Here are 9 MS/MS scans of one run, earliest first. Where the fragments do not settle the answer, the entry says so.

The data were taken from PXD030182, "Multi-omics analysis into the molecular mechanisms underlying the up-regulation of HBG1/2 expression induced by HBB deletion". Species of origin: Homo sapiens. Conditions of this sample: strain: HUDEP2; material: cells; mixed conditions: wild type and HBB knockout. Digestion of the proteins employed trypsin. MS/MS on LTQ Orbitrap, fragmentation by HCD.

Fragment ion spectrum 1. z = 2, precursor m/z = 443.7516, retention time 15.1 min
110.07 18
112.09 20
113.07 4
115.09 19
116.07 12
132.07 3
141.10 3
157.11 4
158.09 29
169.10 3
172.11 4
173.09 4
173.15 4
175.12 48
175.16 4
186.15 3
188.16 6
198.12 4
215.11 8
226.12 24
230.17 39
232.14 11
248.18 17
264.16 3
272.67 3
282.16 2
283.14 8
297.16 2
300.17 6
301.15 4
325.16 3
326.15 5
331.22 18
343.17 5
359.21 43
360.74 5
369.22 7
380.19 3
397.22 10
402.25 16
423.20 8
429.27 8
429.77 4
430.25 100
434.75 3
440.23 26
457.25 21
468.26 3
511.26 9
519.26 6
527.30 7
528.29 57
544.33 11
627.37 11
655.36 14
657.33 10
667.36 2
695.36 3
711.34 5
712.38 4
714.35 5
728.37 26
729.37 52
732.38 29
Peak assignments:
m/z 175.12: y1
m/z 232.14: y2
m/z 457.25: y5
m/z 528.29: y6
m/z 359.21: b1
m/z 430.25: b2
m/z 655.36: b5
m/z 712.38: b6
m/z 157.11: y1-H2O
m/z 158.09: y1-NH3
m/z 215.11: y2-NH3
m/z 440.23: y5-NH3
m/z 511.26: y6-NH3
m/z 331.22: a1
m/z 402.25: a2
m/z 627.37: a5
m/z 434.75: precursor-H2O^2+
m/z 141.10: int. AP-CO
m/z 169.10: int. AP
m/z 226.12: int. GAP
m/z 283.14: int. GAPG
m/z 297.16: int. AGAP
m/z 112.09: immonium R-NH3
m/z 230.17: intact tag
Best candidate: [+229.1629]-EAGAPGR
Estimated probability: 0.55

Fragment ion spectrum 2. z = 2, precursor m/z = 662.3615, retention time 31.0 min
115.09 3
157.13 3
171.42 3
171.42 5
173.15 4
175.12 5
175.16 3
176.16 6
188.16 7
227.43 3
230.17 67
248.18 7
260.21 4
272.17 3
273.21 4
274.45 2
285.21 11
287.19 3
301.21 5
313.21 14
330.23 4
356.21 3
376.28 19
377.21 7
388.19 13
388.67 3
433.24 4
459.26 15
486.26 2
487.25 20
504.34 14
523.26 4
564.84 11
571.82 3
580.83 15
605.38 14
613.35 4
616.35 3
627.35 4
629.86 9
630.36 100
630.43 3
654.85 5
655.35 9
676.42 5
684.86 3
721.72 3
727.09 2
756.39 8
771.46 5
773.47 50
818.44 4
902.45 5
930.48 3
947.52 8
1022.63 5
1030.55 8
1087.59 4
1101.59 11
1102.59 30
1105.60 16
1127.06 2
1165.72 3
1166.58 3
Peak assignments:
m/z 376.28: y1
m/z 504.34: y2
m/z 605.38: y3
m/z 676.42: y4
m/z 773.47: y5
m/z 947.52: y6
m/z 377.21: b1
m/z 487.25: b2-CH4SO
m/z 655.35: b4-CH4SO
m/z 756.39: b5-CH4SO
m/z 523.26: a2
m/z 630.36: precursor-CH4SO^2+
m/z 230.17: intact tag
Best candidate: [+229.1629]-M[+15.9949]C[+71.0371]PATQK[+229.1629]
Estimated probability: 0.90

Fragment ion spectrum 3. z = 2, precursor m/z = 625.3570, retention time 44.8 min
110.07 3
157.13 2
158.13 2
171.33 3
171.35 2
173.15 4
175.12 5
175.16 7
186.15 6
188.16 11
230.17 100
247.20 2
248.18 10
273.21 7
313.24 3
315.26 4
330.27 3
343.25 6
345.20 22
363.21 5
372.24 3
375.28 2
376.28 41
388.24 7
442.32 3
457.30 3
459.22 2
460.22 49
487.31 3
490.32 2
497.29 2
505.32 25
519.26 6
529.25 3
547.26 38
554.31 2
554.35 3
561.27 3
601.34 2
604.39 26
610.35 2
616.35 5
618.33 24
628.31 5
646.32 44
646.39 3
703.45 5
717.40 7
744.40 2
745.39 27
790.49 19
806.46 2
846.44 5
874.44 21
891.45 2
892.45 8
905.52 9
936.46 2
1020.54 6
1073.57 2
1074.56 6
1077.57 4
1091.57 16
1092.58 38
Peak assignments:
m/z 376.28: y1
m/z 505.32: y2
m/z 604.39: y3
m/z 703.45: y4
m/z 790.49: y5
m/z 905.52: y6
m/z 345.20: b1
m/z 460.22: b2
m/z 547.26: b3
m/z 646.32: b4
m/z 745.39: b5
m/z 874.44: b6
m/z 487.31: y2-H2O
m/z 529.25: b3-H2O
m/z 628.31: b4-H2O
m/z 519.26: a3
m/z 618.33: a4
m/z 717.40: a5
m/z 846.44: a6
m/z 616.35: precursor-H2O^2+
m/z 230.17: intact tag
Best candidate: [+229.1629]-DDSVVEK[+229.1629]
Estimated probability: 0.99
Precursor error: +2.2 ppm; Backbone bonds with an ion: 6 of 6; Order not shown by the fragments: none

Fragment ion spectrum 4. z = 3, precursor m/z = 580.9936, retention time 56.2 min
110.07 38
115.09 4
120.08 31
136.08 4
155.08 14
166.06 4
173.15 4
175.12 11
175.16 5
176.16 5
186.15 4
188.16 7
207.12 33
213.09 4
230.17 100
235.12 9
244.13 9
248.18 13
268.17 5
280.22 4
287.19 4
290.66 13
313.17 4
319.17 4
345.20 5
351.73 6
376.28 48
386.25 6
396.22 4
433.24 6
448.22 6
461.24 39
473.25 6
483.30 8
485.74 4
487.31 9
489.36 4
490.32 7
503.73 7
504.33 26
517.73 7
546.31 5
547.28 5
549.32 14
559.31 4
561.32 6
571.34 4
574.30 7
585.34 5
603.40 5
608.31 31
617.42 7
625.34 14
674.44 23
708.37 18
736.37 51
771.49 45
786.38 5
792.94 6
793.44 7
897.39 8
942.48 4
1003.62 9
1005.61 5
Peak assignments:
m/z 376.28: y1
m/z 504.33: y2
m/z 617.42: y3
m/z 674.44: y4
m/z 771.49: y5
m/z 386.25: y5^2+
m/z 1005.61: y7
m/z 287.19: b1
m/z 461.24: b2
m/z 608.31: b3
m/z 736.37: b4
m/z 485.74: b6^2+
m/z 487.31: y2-NH3
m/z 433.24: a2
m/z 708.37: a4
m/z 155.08: int. PG
m/z 207.12: int. PH-CO
m/z 235.12: int. PH
m/z 268.17: int. PGL
m/z 396.22: int. PGLQ
m/z 110.07: immonium H
m/z 120.08: immonium F
m/z 230.17: intact tag
Best candidate: [+229.1629]-GC[+71.0371]FQPHPGLQK[+229.1629]
Estimated probability: 0.90

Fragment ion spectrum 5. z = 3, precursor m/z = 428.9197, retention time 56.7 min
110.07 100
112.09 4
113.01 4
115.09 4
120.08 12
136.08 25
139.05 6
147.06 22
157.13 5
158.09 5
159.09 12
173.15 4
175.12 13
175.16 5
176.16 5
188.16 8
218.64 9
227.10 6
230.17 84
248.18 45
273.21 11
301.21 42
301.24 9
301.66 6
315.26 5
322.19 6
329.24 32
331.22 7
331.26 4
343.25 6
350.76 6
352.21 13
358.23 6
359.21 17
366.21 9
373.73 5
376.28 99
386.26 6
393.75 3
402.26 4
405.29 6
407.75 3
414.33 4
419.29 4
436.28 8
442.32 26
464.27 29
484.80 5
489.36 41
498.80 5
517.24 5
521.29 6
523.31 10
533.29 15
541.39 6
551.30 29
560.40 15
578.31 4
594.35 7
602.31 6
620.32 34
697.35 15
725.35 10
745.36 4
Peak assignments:
m/z 376.28: y1
m/z 489.36: y2
m/z 560.40: y3
m/z 301.21: b1
m/z 464.27: b2
m/z 551.30: b3
m/z 725.35: b4
m/z 359.21: y4-NH3^2+
m/z 533.29: b3-H2O
m/z 273.21: a1
m/z 436.28: a2
m/z 523.31: a3
m/z 697.35: a4
m/z 136.08: immonium Y
m/z 230.17: intact tag
Best candidate: [+229.1629]-AYSC[+71.0371]ALK[+229.1629]
Estimated probability: 0.90

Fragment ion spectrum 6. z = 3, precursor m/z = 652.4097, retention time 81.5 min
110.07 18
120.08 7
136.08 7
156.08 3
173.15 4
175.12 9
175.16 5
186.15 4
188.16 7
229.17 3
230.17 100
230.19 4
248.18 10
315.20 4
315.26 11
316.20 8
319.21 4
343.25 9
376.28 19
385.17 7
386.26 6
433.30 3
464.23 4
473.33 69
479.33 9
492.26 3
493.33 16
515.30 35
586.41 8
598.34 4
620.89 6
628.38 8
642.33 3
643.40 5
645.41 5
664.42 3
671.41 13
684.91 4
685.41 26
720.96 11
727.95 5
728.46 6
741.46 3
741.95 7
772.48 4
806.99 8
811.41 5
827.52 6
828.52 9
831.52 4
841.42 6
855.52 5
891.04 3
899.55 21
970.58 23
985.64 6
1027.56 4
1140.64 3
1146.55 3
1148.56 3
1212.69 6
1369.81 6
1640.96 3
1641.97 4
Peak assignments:
m/z 376.28: y1
m/z 473.33: y2
m/z 586.41: y3
m/z 772.48: y5
m/z 970.58: y7
m/z 664.42: y8^2+
m/z 720.96: y9^2+
m/z 806.99: y11^2+
m/z 343.25: b1
m/z 515.30: b3
m/z 985.64: b5
m/z 493.33: b5^2+
m/z 620.89: b8^2+
m/z 1369.81: b9
m/z 685.41: b9^2+
m/z 741.95: b10^2+
m/z 855.52: y6-H2O
m/z 315.26: a1
m/z 385.17: int. PTGE
m/z 643.40: int. GDLK[+229.1629]
m/z 230.17: intact tag
Best candidate: [+229.1629]-IGDLK[+229.1629]PTGEIPK[+229.1629]
Estimated probability: 0.99
Precursor error: +0.1 ppm; Backbone bonds with an ion: 9 of 11; Order not shown by the fragments: G2-D3, P6-T7

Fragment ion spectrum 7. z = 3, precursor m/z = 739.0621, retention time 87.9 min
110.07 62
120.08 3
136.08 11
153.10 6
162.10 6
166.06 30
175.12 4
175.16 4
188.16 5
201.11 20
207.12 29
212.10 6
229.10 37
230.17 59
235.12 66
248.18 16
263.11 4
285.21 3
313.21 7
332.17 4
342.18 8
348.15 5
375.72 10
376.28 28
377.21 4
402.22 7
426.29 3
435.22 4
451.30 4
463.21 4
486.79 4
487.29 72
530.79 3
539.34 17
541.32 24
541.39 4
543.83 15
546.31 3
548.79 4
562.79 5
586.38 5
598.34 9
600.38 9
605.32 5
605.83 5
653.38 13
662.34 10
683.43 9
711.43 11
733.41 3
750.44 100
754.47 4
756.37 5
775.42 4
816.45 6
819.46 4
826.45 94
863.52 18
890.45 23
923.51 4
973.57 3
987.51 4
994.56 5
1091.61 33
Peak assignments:
m/z 376.28: y1
m/z 539.34: y2
m/z 653.38: y3
m/z 750.44: y4
m/z 375.72: y4^2+
m/z 863.52: y5
m/z 994.56: y6
m/z 1091.61: y7
m/z 546.31: y7^2+
m/z 377.21: b1
m/z 605.32: b3
m/z 662.34: b4
m/z 775.42: b5
m/z 890.45: b6
m/z 987.51: b7
m/z 562.79: b8^2+
m/z 733.41: y4-NH3
m/z 426.29: b2-CH4SO
m/z 541.32: b3-CH4SO
m/z 598.34: b4-CH4SO
m/z 711.43: b5-CH4SO
m/z 826.45: b6-CH4SO
m/z 923.51: b7-CH4SO
m/z 332.17: int. PHP
m/z 342.18: int. PML
m/z 463.21: int. PHPM
m/z 110.07: immonium H
m/z 136.08: immonium Y
m/z 230.17: intact tag
Best candidate: [+229.1629]-M[+15.9949]LDGLDPHPMLPNYK[+229.1629]
Estimated probability: 0.99
Precursor error: +2.8 ppm; Backbone bonds with an ion: 13 of 14; Order not shown by the fragments: L2-D3

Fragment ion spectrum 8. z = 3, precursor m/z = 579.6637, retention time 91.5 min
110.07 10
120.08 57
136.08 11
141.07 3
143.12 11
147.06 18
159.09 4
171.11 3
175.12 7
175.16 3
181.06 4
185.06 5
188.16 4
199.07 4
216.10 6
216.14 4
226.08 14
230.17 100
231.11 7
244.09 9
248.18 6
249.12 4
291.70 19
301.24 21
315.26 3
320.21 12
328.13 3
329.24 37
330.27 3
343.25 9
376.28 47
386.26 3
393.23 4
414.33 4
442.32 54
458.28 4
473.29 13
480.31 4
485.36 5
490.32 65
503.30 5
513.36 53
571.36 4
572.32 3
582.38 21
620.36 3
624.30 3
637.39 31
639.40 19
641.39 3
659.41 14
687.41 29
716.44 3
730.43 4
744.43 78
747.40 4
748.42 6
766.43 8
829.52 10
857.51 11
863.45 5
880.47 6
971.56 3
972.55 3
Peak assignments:
m/z 376.28: y1
m/z 490.32: y2
m/z 637.39: y3
m/z 766.43: y4
m/z 880.47: y5
m/z 329.24: b1
m/z 442.32: b2
m/z 513.36: b3
m/z 687.41: b4
m/z 744.43: b5
m/z 857.51: b6
m/z 971.56: b7
m/z 473.29: y2-NH3
m/z 620.36: y3-NH3
m/z 748.42: y4-H2O
m/z 863.45: y5-NH3
m/z 301.24: a1
m/z 414.33: a2
m/z 485.36: a3
m/z 659.41: a4
m/z 716.44: a5
m/z 829.52: a6
m/z 143.12: int. GL-CO
m/z 171.11: int. GL
m/z 216.10: int. NE-CO
m/z 226.08: int. NE-H2O
m/z 244.09: int. NE
m/z 120.08: immonium F
m/z 230.17: intact tag
Best candidate: [+229.1629]-VLAC[+71.0371]GLNEFNK[+229.1629]
Estimated probability: 0.90

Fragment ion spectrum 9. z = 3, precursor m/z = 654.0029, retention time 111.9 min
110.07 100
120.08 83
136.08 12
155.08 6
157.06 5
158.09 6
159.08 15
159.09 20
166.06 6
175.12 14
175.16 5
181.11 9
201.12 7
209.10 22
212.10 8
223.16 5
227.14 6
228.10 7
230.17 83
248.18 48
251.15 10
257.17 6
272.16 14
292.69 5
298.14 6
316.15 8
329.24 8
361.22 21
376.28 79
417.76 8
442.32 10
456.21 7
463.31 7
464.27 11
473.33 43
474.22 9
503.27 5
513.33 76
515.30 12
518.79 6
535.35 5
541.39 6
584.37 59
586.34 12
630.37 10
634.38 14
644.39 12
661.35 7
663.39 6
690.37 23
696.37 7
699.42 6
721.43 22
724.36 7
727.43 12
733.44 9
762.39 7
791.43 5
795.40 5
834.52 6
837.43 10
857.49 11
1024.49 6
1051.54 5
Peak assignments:
m/z 175.12: y1
m/z 661.35: y5
m/z 762.39: y6
m/z 1024.49: y8
m/z 464.27: b2
m/z 690.37: b4
m/z 837.43: b5
m/z 1051.54: b7
m/z 158.09: y1-NH3
m/z 120.08: immonium F
m/z 230.17: intact tag
Best candidate: [+229.1629]-FSPEFVDFTAQC[+71.0371]LR
Estimated probability: 0.90